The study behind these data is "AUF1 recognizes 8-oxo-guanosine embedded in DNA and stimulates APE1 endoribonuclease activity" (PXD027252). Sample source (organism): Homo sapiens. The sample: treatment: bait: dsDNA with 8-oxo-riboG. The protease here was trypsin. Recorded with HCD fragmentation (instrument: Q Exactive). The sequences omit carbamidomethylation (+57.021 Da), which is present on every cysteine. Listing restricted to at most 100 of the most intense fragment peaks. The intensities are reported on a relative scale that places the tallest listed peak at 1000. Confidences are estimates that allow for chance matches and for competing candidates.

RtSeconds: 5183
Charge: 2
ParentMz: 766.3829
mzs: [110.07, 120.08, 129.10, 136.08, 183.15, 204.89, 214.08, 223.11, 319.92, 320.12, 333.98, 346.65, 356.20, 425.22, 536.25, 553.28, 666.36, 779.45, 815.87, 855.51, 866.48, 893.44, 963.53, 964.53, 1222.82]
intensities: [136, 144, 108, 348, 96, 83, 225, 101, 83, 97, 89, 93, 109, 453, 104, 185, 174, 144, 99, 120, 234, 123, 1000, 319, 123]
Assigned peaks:
y6 666.36
y7 779.45
y8 866.48
y9 963.53
y8-NH3 2+ 425.22
immonium F 120.08
immonium Y 136.08
Proposed peptide: YNGYAPSIGFLSSR
Posterior probability: 90%
Also possible: none
PTMs: none | Calculated mass: 1530.7467 Da | Precursor mass error: +3.0 ppm | Intensity explained: 52% | Taxon: Homo sapiens | Precursor neutral mass: 1530.751 Da